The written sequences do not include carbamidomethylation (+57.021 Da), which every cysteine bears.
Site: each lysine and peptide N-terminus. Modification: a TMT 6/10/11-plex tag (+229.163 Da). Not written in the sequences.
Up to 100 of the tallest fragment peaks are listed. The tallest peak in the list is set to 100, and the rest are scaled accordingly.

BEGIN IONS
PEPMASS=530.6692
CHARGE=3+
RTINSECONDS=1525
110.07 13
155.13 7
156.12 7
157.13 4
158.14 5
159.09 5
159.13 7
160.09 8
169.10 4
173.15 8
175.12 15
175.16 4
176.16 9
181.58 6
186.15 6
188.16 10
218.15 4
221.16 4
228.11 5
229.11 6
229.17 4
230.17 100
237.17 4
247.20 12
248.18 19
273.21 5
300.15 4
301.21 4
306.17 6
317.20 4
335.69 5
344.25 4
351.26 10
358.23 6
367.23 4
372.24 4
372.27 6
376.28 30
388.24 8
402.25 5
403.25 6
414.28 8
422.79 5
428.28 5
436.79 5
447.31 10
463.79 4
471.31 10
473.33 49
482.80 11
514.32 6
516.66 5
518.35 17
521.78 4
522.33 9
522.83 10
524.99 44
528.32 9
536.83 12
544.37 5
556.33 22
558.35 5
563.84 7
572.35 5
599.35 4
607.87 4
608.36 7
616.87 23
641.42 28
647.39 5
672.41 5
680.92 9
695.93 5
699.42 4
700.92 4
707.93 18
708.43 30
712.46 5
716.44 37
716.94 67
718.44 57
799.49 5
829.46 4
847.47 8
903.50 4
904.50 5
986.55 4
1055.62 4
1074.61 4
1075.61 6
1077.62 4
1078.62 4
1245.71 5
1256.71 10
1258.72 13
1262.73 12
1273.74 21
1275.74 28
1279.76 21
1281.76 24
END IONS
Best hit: KREAEAAK
Estimated confidence: confident
Modifications: only the fixed ones
Molecular formula: C61[13C]12H127N16[15N]3O19
Monoisotopic mass: 1588.9869 Da
Explained intensity: 25%
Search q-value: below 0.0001
Taxon: Mus musculus
Residues the ladder does not order: K1-R2
Peak identities:
| m/z | ion |
|---|---|
| 376.28 | y1 |
| 447.31 | y2 |
| 518.35 | y3 |
| 647.39 | y4 |
| 847.47 | y6 |
| 372.27 | b2^2 |
| 436.79 | b3^2 |
| 536.83 | b5^2 |
| 572.35 | b6^2 |
| 607.87 | b7^2 |
| 829.46 | y6-H2O |
| 986.55 | y7-NH3 |
| 428.28 | b3-NH3^2 |
| 463.79 | b4-NH3^2 |
| 1055.62 | b5-NH3 |
| 528.32 | b5-NH3^2 |
| 563.84 | b6-NH3^2 |
| 599.35 | b7-NH3^2 |
| 524.99 | p-NH3^3 |
| 230.17 | cleaved tag |

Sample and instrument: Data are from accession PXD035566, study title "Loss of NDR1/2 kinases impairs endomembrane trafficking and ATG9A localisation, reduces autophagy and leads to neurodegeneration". Taxonomy: Mus musculus. Conditions of this sample: strain: C57BL/6J background; material: hippocampus; time: postnatal day 20; extract: total proteome (phospho-enrichment flow-through), high-pH reversed-phase fraction; tmt mix: 5 control and 5 Ndr1/2 double knockout hippocampi; fraction: high-pH fraction 4. The protease used was trypsin. These are HCD spectra acquired on Orbitrap Eclipse.